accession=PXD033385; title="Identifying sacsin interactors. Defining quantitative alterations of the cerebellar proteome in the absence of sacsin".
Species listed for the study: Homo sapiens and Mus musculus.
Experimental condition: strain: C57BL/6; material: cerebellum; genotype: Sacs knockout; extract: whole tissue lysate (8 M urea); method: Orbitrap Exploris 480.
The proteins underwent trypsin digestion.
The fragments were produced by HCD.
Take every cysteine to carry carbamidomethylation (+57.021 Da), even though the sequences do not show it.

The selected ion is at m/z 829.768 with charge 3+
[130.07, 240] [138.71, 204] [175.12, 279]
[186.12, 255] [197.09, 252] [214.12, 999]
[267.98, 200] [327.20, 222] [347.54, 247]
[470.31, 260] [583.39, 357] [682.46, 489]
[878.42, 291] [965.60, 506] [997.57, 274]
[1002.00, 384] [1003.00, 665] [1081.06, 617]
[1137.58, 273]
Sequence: unknown
Measured neutral mass: 2486.282 Da